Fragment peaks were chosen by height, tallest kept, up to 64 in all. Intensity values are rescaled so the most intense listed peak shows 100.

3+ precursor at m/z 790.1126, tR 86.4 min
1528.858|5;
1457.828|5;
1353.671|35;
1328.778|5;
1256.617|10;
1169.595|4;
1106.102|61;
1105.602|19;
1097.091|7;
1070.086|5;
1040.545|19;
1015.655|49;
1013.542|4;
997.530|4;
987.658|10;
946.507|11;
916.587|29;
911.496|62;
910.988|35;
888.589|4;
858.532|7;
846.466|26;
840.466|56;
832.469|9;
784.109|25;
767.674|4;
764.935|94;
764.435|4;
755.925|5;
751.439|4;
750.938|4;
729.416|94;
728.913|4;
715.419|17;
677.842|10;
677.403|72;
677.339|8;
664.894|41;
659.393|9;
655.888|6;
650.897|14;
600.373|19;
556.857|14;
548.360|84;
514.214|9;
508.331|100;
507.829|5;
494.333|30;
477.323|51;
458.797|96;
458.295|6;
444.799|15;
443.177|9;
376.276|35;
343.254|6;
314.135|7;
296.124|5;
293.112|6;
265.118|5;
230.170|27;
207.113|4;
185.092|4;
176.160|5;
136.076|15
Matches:
  [+229.1629]-LK[+229.1629]SEVPSEEAYEATK[+229.1629], 99%
Modified residues: a TMT 6/10/11-plex tag on the N-terminus, a TMT 6/10/11-plex tag on K2 and a TMT 6/10/11-plex tag on K15; Formula: C97[13C]12H177N20[15N]3O34; Precursor error: +0.8 ppm; Explained intensity: 84%; Measured neutral mass: 2367.316 Da; Stretches of unproven order: K2-E4
Ions assigned:
376.276 y1
477.323 y2
548.360 y3
677.403 y4
840.466 y5
911.496 y6
1040.545 y7
1169.595 y8
1256.617 y9
1353.671 y10
677.339 y10++
1013.542 y14++
343.254 b1
916.587 b4
458.797 b4++
1015.655 b5
508.331 b5++
556.857 b6++
600.373 b7++
1328.778 b8
664.894 b8++
1457.828 b9
729.416 b9++
1528.858 b10
764.935 b10++
846.466 b11++
910.988 b12++
946.507 b13++
659.393 y4-H2O
655.888 b8-H2O++
755.925 b10-H2O++
888.589 a4
987.658 a5
784.109 prec-H2O+++
185.092 internal PS
265.118 internal YE-CO
293.112 internal YE
296.124 internal PSE-H2O
314.135 internal PSE
443.177 internal PSEE
514.214 internal PSEEA
136.076 imm(Y)
230.170 tag ion
677.842 y10++ isotope

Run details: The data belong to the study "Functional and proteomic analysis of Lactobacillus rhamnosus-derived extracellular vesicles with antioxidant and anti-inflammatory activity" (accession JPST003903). The material is from Lacticaseibacillus rhamnosus. Conditions of this sample: strain: BS-Pro-8 (KCTC 15876BP); material: bacterial vesicles (extracellular vesicles and cell-derived vesicles, pooled); method: TMT 6-plex, nano-LC C18, Orbitrap Exploris 480; tmt channels: extracellular vesicles and cell-derived vesicles. Proteolysis: trypsin. Note that fragmentation was by HCD.